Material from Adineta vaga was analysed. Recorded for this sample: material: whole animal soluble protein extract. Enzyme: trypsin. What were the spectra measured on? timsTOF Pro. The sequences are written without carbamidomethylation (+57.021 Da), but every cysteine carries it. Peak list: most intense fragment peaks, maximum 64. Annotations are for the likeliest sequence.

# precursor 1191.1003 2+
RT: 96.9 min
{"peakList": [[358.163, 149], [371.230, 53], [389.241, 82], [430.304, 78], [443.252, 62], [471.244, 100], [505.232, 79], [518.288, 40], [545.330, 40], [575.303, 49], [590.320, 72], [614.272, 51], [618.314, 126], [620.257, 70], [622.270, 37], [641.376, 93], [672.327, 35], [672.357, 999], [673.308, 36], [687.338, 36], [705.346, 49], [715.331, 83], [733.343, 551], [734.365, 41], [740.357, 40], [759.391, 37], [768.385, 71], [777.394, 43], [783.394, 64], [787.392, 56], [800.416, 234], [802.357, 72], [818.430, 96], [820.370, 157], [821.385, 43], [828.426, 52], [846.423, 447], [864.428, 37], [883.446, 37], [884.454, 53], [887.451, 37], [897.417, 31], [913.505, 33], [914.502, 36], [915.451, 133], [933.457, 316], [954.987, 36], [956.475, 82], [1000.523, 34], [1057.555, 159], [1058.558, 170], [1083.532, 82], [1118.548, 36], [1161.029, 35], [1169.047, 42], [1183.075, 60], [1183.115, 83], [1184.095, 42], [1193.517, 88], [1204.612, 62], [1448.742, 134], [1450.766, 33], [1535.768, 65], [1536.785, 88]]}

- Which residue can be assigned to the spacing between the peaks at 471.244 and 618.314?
  The gap is 147.070, which matches phenylalanine (F), residue mass 147.068.

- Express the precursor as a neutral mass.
  With 1.00728 as the proton mass, (m/z − 1.00728) × 2 = 2380.186 Da.

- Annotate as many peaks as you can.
    358.16 b3+
  371.23 y3-H2O+
  389.24 y3+
  443.25 a4+
  471.24 b4+
  505.23 int(DEIF)
  518.29 y4+
  575.30 y5+
  590.32 a5+
  618.31 b5+
  672.36 y6+
  705.35 a6+
  715.33 b6-H2O+
  733.34 b6+
  759.39 y14-H2O++
  768.39 y14++
  783.39 y7-NH3+
  800.42 y7+
  818.43 a7+
  828.43 b7-H2O+
  846.42 b7+
  913.51 y8+
  914.50 y8+ 13C
  915.45 b8-H2O+
  933.46 b8+
  1000.52 y9+
  1057.56 y10+
  1058.56 y10+ 13C
  1204.61 y11+
  1448.74 y13+
  1535.77 y14+
  1536.79 y14+ 13C

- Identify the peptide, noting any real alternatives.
  IDEIFDISPFFGSLQPGEIEK
Probability correct: 99%

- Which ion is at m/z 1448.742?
  Ion: y13+. m/z: 1448.742. Corresponds to the last 13 residues (PFFGSLQPGEIEK), charge 1+.